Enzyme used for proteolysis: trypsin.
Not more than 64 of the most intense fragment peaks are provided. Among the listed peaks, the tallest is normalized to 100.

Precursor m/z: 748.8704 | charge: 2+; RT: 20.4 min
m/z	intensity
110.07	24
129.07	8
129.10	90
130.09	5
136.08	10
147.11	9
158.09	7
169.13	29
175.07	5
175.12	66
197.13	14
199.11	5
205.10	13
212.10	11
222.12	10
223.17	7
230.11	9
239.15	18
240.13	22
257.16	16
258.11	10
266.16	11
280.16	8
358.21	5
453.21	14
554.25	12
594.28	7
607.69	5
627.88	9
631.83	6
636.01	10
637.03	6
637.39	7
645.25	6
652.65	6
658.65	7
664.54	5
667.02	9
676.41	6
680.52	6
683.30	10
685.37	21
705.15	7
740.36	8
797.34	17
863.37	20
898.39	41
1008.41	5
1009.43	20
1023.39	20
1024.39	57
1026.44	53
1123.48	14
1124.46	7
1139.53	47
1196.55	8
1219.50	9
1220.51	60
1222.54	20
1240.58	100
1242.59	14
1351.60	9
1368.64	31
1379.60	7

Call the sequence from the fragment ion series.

Taking the precursor at m/z 748.8704 with its charge of 2+, we get a neutral mass of 1495.726 Da.

y series, C-terminal end first, starting from the mass of water plus a proton (19.018):
y1 175.12: +156.10 = R
y3 453.21: +278.09 = tentatively D + Y, or F + M, or M + M(+15.99), order unknown
y5 683.30: +230.09 = tentatively E + T, or M + V, order unknown
y6 797.34: +114.04 = N
y7 898.39: +101.05 = T
y8 1026.44: +128.05 = Q
y9 1139.53: +113.09 = L/I
y10 1240.58: +101.05 = T
y11 1368.64: +128.06 = Q
Last y ion to whole peptide (MH+): 128.09 = K

b ladder, read from the N-terminal end, beginning with a proton (1.007):
b2 257.16: +256.15 = tentatively K + Q, order unknown
b3 358.21: +101.05 = T

These singly charged ions give only part of the sequence: KQTLQTN[230.09 Da][278.09 Da]R. L = Leu or Ile.

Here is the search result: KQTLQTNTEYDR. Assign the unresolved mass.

TE weighs 230.090, for the gap of 230.09.
YD weighs 278.090, for the gap of 278.09.
Total: 1495.727 Da calculated, 1495.726 Da from the precursor.

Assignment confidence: 99%
Peak annotations:
| m/z | ion |
|---|---|
| 1240.58 | y10 |
| 175.12 | y1 |
| 1026.44 | y8 |
| 1139.53 | y9 |
| 898.39 | y7 |
| 1368.64 | y11 |
| 240.13 | b2-NH3 |
| 1009.43 | y8-NH3 |
| 239.15 | b2-H2O |
| 797.34 | y6 |
| 257.16 | b2 |
| 453.21 | y3 |
| 212.10 | int. QT-H2O |
| 136.08 | Y immonium |
| 683.30 | y5 |
| 230.11 | int. QT |
| 1351.60 | y11-NH3 |
| 740.36 | precursor-NH3++ |
| 158.09 | y1-NH3 |
| 358.21 | b3 |